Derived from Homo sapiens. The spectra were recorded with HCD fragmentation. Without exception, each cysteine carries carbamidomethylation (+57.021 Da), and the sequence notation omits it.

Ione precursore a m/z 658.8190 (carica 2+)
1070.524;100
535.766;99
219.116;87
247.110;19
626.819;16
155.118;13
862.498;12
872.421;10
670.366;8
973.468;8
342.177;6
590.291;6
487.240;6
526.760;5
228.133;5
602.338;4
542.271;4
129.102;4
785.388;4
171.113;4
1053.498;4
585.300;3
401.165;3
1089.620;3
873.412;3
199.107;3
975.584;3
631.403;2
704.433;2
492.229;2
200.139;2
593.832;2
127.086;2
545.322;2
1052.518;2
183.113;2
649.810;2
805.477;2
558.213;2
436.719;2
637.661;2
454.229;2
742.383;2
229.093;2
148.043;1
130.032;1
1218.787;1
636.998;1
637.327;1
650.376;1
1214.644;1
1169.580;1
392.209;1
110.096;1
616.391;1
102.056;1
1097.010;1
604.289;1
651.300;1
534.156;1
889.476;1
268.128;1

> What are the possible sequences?
M[Oxidation]VPTSDKGRFY (confidence 99%)

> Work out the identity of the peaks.
542.271 (y4), 670.366 (y5), 785.388 (y6), 872.421 (y7), 436.719 (y7²⁺), 973.468 (y8), 487.240 (y8²⁺), 1070.524 (y9), 535.766 (y9²⁺), 1169.580 (y10), 585.300 (y10²⁺), 247.110 (b2), 1052.518 (y9-H2O), 1053.498 (y9-NH3), 526.760 (y9-H2O²⁺), 183.113 (b2-CH4SO), 219.116 (a2), 626.819 (parent-CH4SO²⁺), 649.810 (parent-H2O²⁺), 171.113 (int PT-CO), 199.107 (int PT), 401.165 (int PTSD)

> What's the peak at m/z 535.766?
m/z 535.766 represents y9²⁺, namely the last 9 residues (PTSDKGRFY), charge 2+.